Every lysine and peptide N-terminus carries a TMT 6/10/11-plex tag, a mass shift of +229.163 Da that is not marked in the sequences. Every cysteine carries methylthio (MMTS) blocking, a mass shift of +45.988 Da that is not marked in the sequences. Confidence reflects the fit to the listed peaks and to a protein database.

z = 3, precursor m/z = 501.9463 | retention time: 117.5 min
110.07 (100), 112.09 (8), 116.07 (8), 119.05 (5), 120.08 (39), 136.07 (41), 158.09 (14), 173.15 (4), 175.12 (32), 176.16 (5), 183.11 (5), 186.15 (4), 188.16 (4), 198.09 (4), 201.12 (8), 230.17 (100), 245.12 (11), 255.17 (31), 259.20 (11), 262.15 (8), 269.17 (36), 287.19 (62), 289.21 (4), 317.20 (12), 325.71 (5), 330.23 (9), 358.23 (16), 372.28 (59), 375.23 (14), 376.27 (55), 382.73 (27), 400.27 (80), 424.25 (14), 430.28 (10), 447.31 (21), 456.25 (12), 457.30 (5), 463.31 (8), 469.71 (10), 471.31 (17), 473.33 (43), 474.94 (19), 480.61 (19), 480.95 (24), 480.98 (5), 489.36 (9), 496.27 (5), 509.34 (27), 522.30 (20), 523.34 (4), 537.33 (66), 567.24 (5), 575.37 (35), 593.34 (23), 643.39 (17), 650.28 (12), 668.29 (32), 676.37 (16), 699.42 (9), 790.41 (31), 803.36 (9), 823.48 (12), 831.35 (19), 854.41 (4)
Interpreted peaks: 175.12: y1 +R, 262.15: y2 +S, 375.23: y3 +I, 522.30: y4 +F, 593.34: y5 +A, 854.41: y7 +NM[Oxidation], 287.19: b1 +G, 400.27: b2 +L, 537.33: b3 +H, 269.17: b3^2+, 325.71: b4^2+ +L, 382.73: b5^2+ +N, 456.25: b6^2+ +M[Oxidation], 158.09: y1-NH3, 245.12: y2-NH3, 676.37: y6-CH4SO, 790.41: y7-CH4SO, 259.20: a1, 372.28: a2, 509.34: a3, 480.61: parent-CH4SO^3+, 496.27: parent-NH3^3+, 183.11: internal IS-H2O, 201.12: internal IS, 110.07: imm(H), 112.09: imm(R-NH3), 120.08: imm(F), 230.17: whole tag, 480.95: parent-CH4SO^3+ M+1
Putative peptide: GLHLNM[Oxidation]AFISR
Confidence in the match: 0.99
Alternative assignments: none
Modifications: oxidation on M6
Formula: C64[13C]4H111N18[15N]O17S
Precursor mass error: -4.0 ppm
Explained intensity: 63%
Cleavages seen: 10 of 10
Stretches of unproven order: none
Looks chimeric with: STCTYVGAAK, 3+, precursor 502.27. Ions: 376.27: y1, 447.31: y2, 567.24: b3, 575.37: y4, 668.29: b4, 831.35: b5

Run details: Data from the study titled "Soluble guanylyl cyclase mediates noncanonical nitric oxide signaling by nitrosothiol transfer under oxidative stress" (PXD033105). Organisms in this study: Mus musculus and Rattus norvegicus. enzyme=trypsin. The mass spectrometer used for acquisition was Q Exactive HF.